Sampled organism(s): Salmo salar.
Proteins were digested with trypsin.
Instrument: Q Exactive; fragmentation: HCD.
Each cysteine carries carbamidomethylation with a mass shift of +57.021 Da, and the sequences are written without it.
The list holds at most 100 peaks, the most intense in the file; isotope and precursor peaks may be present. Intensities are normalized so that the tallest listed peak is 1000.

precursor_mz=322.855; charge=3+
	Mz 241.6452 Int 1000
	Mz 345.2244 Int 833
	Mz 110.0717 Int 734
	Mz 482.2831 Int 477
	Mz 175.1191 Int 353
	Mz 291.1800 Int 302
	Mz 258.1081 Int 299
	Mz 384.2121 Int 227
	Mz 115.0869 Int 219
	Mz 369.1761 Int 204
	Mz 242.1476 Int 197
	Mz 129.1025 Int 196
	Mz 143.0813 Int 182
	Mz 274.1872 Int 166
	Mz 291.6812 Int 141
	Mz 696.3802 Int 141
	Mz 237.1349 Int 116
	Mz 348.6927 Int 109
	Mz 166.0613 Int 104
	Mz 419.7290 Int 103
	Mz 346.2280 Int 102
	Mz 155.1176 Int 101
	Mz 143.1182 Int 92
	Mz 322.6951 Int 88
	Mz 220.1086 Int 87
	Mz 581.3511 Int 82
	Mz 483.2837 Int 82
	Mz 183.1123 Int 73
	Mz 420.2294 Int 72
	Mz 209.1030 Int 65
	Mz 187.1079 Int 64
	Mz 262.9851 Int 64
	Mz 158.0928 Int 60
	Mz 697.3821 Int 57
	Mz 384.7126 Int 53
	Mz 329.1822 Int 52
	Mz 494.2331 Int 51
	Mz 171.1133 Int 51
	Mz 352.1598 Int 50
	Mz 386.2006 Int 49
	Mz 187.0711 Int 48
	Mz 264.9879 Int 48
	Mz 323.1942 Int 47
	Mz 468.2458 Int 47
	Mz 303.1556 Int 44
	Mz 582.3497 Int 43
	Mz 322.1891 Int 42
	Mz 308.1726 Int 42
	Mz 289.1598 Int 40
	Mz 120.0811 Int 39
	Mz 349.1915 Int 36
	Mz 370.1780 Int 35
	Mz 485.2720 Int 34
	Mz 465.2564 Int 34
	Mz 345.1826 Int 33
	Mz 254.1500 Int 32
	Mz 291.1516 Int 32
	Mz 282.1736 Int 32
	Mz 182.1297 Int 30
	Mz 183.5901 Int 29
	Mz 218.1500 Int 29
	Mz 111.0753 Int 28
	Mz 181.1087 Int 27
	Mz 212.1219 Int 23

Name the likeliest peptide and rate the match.
* KAADVHAVR (99%)

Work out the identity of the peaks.
y1 at 175.1191 | y2 at 274.1872 | y3 at 345.2244 | y4 at 482.2831 | y4²⁺ at 241.6452 | y5 at 581.3511 | y5²⁺ at 291.1800 | y6 at 696.3802 | y6²⁺ at 348.6927 | y7²⁺ at 384.2121 | y8²⁺ at 419.7290 | b4 at 386.2006 | b5 at 485.2720 | y1-NH3 at 158.0928 | y4-NH3 at 465.2564 | b2-H2O at 182.1297 | b2-NH3 at 183.1123 | b3-NH3 at 254.1500 | b4-NH3 at 369.1761 | b5-NH3 at 468.2458 | b6-NH3²⁺ at 303.1556 | internal-AA-CO at 115.0869 | internal-AA at 143.0813 | internal-AV-CO at 143.1182 | internal-AV at 171.1133 | internal-HA-CO at 181.1087 | internal-AD at 187.0711 | internal-HA at 209.1030 | internal-VH at 237.1349 | internal-AAD at 258.1081 | internal-VHA at 308.1726 | internal-DVH at 352.1598 | imm(H) at 110.0717 | imm(H) 13C at 111.0753 | y4²⁺ 13C at 242.1476 | y5²⁺ 13C at 291.6812 | y3 13C at 346.2280 | y6²⁺ 13C at 349.1915 | b4-NH3 13C at 370.1780 | y7²⁺ 13C at 384.7126 | y8²⁺ 13C at 420.2294 | y4 13C at 483.2837 | y5 13C at 582.3497 | y6 13C at 697.3821